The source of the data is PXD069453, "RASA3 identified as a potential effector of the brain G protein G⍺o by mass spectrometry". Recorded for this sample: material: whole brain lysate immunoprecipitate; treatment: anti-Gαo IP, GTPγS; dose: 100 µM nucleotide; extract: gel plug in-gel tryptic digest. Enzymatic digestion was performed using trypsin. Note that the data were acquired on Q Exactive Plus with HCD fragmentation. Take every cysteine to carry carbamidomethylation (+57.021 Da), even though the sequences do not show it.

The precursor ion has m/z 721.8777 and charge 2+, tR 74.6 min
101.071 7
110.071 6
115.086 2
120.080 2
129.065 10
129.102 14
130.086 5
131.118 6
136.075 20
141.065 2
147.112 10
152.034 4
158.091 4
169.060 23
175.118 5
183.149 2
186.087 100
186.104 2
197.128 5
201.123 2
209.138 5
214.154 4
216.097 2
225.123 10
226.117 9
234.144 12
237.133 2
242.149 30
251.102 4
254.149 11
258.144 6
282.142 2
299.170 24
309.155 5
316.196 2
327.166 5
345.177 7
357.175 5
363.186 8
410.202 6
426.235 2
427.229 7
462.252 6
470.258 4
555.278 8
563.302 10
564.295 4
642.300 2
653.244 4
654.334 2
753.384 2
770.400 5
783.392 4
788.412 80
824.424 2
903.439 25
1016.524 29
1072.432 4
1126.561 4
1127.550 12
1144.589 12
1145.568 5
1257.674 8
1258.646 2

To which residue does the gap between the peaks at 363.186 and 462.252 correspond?
Gap of 99.066 observed, consistent with residue mass 99.068 for valine (V).

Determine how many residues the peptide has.
Residue count: 13.

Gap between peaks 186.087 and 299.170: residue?
It works out to 113.083, which fits leucine or isoleucine (L/I) (residue mass 113.084).

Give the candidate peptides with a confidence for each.
GQIQLDPQTVESK
Posterior probability: 99%

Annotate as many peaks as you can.
y1+ +K 147.112, y2+ +S 234.144, y3+ +E 363.186, y4+ +V 462.252, y5+ +T 563.302, y7+ +PQ 788.412, y8+ +D 903.439, y9+ +L 1016.524, y10+ +Q 1144.589, y11+ +I 1257.674, b2+ +GQ 186.087, b3+ +I 299.170, b4+ +Q 427.229, y1-H2O+ 129.102, y1-NH3+ 130.086, y3-H2O+ 345.177, y7-H2O+ 770.400, y10-H2O+ 1126.561, y10-NH3+ 1127.550, b2-NH3+ 169.060, b3-NH3+ 282.142, b4-NH3+ 410.202, a2+ 158.091, TV internal 201.123, QI-CO internal 214.154, PQ internal 226.117, QI internal 242.149, PQT-H2O internal 309.155, PQT internal 327.166, QLD internal 357.175, PQTV internal 426.235, IQLD internal 470.258, PQTVE internal 555.278, Imm-Q 101.071

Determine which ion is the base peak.
That's b2+ at m/z 186.087, in other words the first 2 residues (GQ), charge 1+.

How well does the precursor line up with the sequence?
The calculated m/z is 721.8779, so the error is -0.3 ppm.